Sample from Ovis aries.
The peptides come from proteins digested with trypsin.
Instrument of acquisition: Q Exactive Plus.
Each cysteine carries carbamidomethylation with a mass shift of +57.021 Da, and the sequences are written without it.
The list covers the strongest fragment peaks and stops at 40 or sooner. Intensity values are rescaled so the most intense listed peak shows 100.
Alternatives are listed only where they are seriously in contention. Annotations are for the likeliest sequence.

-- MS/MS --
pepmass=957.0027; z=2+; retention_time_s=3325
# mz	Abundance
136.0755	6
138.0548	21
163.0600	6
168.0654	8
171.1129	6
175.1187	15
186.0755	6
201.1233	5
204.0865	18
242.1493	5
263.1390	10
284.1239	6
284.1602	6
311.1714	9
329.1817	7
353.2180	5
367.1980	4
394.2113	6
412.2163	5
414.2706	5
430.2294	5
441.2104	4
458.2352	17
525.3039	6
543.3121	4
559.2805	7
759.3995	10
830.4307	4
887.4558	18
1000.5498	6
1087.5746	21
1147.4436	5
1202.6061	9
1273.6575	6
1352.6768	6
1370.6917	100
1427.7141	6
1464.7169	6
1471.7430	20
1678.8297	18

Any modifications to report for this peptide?
Negative.

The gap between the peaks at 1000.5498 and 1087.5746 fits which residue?
A residue mass of 87.0320, that of serine (S), matches the observed gap of 87.0248.

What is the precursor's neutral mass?
From (m/z − 1.00728) × 2 we get 1911.991 Da.

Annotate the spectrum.
y1: 175.1187
y4: 458.2352
y5: 559.2805
y7: 759.3995
y8: 830.4307
y9: 887.4558
y10: 1000.5498
y11: 1087.5746
y12: 1202.6061
y14: 1370.6917
y15: 1471.7430
b2: 171.1129
b3: 242.1493
b4: 329.1817
b6: 543.3121
y4-NH3: 441.2104
y14-H2O: 1352.6768
b4-H2O: 311.1714
b6-H2O: 525.3039
int SL: 201.1233
int PAD: 284.1239

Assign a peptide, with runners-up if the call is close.
LGASLTPADSLGASLTPADR
Certainty: 0.99